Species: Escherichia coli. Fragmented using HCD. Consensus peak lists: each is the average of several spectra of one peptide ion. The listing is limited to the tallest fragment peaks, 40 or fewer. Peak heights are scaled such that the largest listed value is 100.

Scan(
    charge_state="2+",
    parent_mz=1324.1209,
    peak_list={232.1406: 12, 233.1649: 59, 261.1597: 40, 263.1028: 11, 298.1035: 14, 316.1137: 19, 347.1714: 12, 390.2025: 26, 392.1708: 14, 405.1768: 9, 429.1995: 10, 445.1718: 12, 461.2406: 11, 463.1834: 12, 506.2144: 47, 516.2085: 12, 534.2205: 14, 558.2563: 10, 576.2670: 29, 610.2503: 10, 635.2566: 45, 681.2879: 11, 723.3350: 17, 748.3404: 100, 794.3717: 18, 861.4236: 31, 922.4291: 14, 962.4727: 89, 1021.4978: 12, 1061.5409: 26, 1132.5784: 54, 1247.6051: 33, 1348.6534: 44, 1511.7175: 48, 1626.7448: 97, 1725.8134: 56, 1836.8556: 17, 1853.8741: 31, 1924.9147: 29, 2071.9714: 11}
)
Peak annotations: 232.14 y2 +GR, 392.17 y3 +C(+57.02), 506.21 y4 +N, 635.26 y5 +E, 748.34 y6 +L, 861.42 y7 +I, 962.47 y8 +T, 1061.54 y9 +V, 1132.58 y10 +A, 1247.61 y11 +D, 1348.65 y12 +T, 1511.72 y13 +Y, 1626.74 y14 +D, 1725.81 y15 +V, 1853.87 y16 +Q, 1924.91 y17 +A, 2071.97 y18 +F, 261.16 b2 +FI, 390.20 b3 +E, 461.24 b4 +A, 576.27 b5 +D, 723.34 b6 +F, 794.37 b7 +A, 922.43 b8 +Q, 1021.50 b9 +V, 1836.86 y16-NH3, 558.26 b5-H2O, 233.16 a2, 263.10 internal DF, 298.10 internal EAD-H2O, 316.11 internal EAD, 347.17 internal FAQ, 405.18 internal ADFA, 429.20 internal IEAD, 463.18 internal EADF
Call: FIEADFAQVDYTDAVTILENC(+57.02)GR (confidence 0.99)
Mods: carbamidomethylation on C21; Order taken from the database: F1-I2, G22-R23